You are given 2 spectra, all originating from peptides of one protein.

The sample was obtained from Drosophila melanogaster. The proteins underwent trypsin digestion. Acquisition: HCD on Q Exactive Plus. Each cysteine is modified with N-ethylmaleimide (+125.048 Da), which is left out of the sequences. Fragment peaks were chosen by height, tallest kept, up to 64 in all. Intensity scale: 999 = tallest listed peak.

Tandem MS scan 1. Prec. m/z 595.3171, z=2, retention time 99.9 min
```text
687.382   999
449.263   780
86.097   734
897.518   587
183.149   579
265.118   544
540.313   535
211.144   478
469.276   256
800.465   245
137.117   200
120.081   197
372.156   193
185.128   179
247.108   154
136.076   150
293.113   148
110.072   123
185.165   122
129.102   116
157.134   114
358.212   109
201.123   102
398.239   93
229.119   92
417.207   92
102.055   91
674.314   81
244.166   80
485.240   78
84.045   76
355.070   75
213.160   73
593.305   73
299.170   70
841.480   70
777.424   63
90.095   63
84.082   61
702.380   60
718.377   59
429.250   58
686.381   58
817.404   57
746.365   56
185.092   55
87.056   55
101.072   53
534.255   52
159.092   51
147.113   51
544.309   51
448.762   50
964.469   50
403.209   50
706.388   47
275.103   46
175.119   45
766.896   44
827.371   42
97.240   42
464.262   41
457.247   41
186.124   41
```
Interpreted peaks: y1 +R[Label:13C(6)15N(4)] 185.13, y2 +N 299.17, y3 +V 398.24, y4 +A 469.28, y5 +A 540.31, y6 +F 687.38, y7 +L 800.47, y8 +P 897.52, y8²⁺ 449.26, b2 +EY 293.11, b2-H2O 275.10, b3-H2O 372.16, b4-H2O 485.24, a1 102.06, a2 265.12, internal PL-CO 183.15, internal PL 211.14, internal PLF 358.21, internal PLFA 429.25, immonium E-H2O 84.05, immonium L/I 86.10, immonium N 87.06, immonium F 120.08, immonium Y 136.08
Putative peptide: EYPLFAAVNR[Label:13C(6)15N(4)] [99%]

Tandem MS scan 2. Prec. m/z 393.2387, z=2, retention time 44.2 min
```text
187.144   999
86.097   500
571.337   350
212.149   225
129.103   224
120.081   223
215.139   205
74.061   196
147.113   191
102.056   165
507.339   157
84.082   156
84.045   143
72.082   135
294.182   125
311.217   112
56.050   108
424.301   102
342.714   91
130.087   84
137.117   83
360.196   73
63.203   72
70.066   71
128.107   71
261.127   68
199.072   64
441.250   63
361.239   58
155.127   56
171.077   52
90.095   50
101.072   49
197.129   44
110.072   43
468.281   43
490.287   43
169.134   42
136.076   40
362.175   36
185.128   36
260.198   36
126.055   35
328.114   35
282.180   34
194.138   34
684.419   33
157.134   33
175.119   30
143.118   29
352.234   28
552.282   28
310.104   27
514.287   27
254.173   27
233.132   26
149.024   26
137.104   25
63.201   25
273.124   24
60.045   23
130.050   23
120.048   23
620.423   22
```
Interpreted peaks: y1 +K[Label:13C(6)15N(2)] 155.13, y2 +G 212.15, y3 +V 311.22, y4 +L 424.30, y5 +M[Oxidation] 571.34, y6 +L 684.42, y6²⁺ 342.71, b2 +TL 215.14, b3 +M[Oxidation] 362.18, y1-H2O 137.12, y2-H2O 194.14, y5-CH4SO 507.34, y6-CH4SO 620.42, b2-H2O 197.13, a1 74.06, a2 187.14, precursor-CH4SO²⁺ 361.24, internal LM[Oxidation]-CO 233.13, internal LM[Oxidation] 261.13, internal M[Oxidation]LV 360.20, immonium V 72.08, immonium L/I 86.10
Putative peptide: TLM[Oxidation]LVGK[Label:13C(6)15N(2)] [99%]

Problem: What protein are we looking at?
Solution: Dipeptidase B, isoform A (Dip-B, Q9VFQ9).

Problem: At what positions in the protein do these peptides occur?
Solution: EYPLFAAVNR (215-224), TLMLVGK (250-256).

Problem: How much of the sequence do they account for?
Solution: covered=17; length=508 residues; coverage=3%